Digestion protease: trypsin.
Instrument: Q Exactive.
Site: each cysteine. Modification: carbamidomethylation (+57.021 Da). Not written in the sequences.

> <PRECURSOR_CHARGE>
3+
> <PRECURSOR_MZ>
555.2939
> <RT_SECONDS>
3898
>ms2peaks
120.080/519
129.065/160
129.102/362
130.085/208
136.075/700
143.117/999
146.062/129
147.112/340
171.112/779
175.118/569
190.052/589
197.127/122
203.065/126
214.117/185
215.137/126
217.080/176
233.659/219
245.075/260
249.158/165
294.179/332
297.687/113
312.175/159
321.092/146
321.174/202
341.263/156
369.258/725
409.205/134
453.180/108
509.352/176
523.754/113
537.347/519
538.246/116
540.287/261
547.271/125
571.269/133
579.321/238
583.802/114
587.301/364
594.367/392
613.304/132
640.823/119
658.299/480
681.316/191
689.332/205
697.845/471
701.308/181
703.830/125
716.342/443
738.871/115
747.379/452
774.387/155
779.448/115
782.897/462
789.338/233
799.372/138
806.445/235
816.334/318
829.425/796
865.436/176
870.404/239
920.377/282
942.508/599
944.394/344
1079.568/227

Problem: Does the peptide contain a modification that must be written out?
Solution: None to report.

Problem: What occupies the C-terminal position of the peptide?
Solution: Arginine (R)

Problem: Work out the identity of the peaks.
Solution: 175.118 y1, 312.175 y2, 587.301 y4, 716.342 y5, 829.425 y6, 942.508 y7, 1079.568 y8, 540.287 y8^2+, 583.802 y9^2+, 640.823 y10^2+, 697.845 y11^2+, 747.379 y12^2+, 782.897 y13^2+, 171.112 b2, 689.332 y11-NH3^2+, 738.871 y12-NH3^2+, 774.387 y13-NH3^2+, 143.117 a2, 214.117 internal VN, 453.180 internal NNSH, 120.080 immonium F

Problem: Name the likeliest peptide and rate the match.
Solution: VAVNNSHLLEFQHR
Match confidence: near certain, 99%

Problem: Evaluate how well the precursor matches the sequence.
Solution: The theoretical m/z is 555.2936, which gives an error of +0.5 ppm.

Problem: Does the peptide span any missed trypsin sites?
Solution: No, none.